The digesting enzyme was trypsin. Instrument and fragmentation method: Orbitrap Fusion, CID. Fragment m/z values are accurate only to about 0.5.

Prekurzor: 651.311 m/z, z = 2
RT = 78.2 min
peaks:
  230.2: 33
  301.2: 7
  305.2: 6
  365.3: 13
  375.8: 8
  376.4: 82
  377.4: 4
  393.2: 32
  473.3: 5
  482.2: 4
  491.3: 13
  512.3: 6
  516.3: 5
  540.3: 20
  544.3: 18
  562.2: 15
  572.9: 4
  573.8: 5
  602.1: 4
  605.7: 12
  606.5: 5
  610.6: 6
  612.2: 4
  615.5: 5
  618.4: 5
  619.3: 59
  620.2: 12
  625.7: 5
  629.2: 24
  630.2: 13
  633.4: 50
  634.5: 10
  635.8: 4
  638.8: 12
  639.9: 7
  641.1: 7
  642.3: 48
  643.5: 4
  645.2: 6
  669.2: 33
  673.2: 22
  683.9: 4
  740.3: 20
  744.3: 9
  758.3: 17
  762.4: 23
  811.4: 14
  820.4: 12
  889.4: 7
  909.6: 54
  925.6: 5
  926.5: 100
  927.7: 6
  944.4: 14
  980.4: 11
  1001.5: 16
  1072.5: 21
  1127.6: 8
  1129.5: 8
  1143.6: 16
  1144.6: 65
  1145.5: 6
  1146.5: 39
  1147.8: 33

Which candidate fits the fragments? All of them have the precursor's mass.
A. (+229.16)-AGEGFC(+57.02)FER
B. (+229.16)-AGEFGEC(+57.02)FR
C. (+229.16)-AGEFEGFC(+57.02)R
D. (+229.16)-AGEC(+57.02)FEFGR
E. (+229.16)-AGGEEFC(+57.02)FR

The peptide is (+229.16)-AGGEEFC(+57.02)FR (E).

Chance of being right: 99%
Explained peaks: precursor-H2O++ (642.3) | y4 (629.2) | b5 (673.2) | y5-H2O (740.3) | b4 (544.3) | y5 (758.3) | y8 (1001.5) | y7 (944.4) | y4 isotope (630.2) | b6 (820.4) | b7 (980.4) | b8 (1127.6) | b1 (301.2) | y2-NH3 (305.2) | a5 (645.2) | a4 (516.3) | y3 (482.2) | y4-NH3 (612.2)